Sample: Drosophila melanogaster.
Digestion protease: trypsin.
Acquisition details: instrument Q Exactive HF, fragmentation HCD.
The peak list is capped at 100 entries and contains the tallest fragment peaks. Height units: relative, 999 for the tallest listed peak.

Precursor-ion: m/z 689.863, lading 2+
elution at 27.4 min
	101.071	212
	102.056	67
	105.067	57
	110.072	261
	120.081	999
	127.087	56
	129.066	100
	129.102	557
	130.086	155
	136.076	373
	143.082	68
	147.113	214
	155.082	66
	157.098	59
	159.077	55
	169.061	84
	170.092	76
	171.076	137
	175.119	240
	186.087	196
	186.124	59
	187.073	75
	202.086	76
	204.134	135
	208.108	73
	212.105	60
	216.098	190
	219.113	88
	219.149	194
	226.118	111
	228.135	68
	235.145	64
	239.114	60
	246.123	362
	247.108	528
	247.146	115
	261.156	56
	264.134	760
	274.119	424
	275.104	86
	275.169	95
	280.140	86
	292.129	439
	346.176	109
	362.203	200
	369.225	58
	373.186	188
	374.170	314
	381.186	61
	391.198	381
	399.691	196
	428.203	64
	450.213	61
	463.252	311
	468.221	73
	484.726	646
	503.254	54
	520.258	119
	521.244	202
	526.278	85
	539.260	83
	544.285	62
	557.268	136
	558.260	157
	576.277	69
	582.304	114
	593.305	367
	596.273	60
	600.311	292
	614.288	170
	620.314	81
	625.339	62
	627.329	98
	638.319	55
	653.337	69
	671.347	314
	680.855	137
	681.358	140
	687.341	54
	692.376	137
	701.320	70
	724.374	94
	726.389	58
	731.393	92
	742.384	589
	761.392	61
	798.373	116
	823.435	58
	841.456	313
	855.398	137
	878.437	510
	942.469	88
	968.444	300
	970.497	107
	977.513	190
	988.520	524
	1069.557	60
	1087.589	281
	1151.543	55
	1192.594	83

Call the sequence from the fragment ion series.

For the precursor at m/z 689.863 in charge state 2+, the neutral mass is 1377.711 Da.

The y ladder begins at 19.018 (water plus a proton) and is read from the C-terminus:
y1 147.113: +128.095 = K
y2 204.134: +57.021 = G
y3 275.169: +71.035 = A
y4 362.203: +87.034 = S
y5 463.252: +101.049 = T
y6 600.311: +137.059 = H
y7 671.347: +71.036 = A
y8 742.384: +71.037 = A
y9 841.456: +99.072 = V
y10 988.520: +147.064 = F
y11 1087.589: +99.069 = V
Going from the last y ion to the whole peptide (MH+): 291.13 = a gap, perhaps Q + Y

For the b series, read from the N-terminus and start from a proton (1.007):
b2 292.129: +291.122 = a gap, perhaps Q + Y
b3 391.198: +99.069 = V

Partial sequence: [291.122 Da]VFVAAHTSAGK.

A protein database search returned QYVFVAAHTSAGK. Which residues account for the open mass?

The gap of 291.122 is QY, calculated 291.122.
Its calculated mass is 1377.704 Da, and the precursor gives 1377.711.

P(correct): 0.99
Interpreted peaks:
a1+ 101.071
imm. H 110.072
imm. F 120.081
internal AG 129.066
y1-H2O+ 129.102
y1-NH3+ 130.086
imm. Y 136.076
internal AA 143.082
y1+ 147.113
internal SA 159.077
y2-H2O+ 186.124
y2+ 204.134
internal SAG 216.098
internal VF-CO 219.149
internal HT 239.114
internal VF 247.146
a2+ 264.134
b2-H2O+ 274.119
b2-NH3+ 275.104
y3+ 275.169
internal AAH 280.140
b2+ 292.129
y4+ 362.203
b3-H2O+ 373.186
b3-NH3+ 374.170
internal AAHT 381.186
b3+ 391.198
y5+ 463.252
b4-H2O+ 520.258
b4-NH3+ 521.244
y6-H2O+ 582.304
y6+ 600.311
b5-NH3+ 620.314
y7-H2O+ 653.337
y7+ 671.347
parent-H2O++ 680.855
parent-H2O++ isotope 681.358
y8-H2O+ 724.374
y8+ 742.384
b7-H2O+ 761.392
y9-H2O+ 823.435
y9+ 841.456
y10+ 988.520
y11+ 1087.589